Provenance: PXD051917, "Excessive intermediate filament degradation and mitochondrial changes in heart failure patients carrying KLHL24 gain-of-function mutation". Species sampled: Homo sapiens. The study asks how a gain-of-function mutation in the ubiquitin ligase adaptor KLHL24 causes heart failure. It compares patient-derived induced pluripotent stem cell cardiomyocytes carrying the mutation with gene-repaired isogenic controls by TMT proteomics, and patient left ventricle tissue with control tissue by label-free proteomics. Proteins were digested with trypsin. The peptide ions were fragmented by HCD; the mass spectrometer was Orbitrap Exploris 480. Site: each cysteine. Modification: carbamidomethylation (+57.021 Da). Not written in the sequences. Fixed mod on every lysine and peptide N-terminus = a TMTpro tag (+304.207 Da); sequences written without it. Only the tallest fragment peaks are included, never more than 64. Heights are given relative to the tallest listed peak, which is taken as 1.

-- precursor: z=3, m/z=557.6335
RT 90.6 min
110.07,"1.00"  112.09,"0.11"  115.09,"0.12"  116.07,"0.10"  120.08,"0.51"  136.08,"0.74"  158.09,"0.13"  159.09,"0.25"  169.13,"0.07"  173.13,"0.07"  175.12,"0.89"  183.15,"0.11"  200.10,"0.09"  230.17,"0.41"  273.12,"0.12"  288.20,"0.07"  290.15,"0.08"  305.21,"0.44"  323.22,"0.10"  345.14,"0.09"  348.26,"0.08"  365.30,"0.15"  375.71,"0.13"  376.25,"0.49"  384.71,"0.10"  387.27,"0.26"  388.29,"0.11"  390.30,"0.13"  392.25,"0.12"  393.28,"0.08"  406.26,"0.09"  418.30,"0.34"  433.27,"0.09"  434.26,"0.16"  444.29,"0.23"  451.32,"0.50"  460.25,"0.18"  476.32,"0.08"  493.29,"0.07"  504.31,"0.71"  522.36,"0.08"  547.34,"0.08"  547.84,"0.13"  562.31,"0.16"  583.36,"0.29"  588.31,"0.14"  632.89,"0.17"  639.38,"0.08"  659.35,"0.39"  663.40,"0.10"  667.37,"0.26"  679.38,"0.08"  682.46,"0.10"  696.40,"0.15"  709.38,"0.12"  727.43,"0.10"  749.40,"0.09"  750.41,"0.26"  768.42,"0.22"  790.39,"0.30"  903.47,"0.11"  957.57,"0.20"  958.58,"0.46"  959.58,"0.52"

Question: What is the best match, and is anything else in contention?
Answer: AQYTLMAQAVDR (prob. 99%)

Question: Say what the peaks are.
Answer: 112.09 = immonium R-NH3; 136.08 = immonium Y; 158.09 = y1-NH3; 175.12 = y1; 273.12 = y2-NH3; 290.15 = y2; 305.21 = whole tag; 348.26 = a1; 376.25 = b1; 460.25 = y4; 476.32 = a2; 504.31 = b2; 588.31 = y5; 639.38 = a3; 659.35 = y6; 667.37 = b3; 750.41 = b4-H2O; 768.42 = b4; 790.39 = y7; 903.47 = y8

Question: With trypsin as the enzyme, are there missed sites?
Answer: None present.

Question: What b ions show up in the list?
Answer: b1, b2, b3 and b4.

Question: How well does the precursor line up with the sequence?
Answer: The theoretical value, m/z 557.6334, yields a relative error of +0.3 ppm.

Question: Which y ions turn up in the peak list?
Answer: y1, y2, y4, y5, y6, y7 and y8.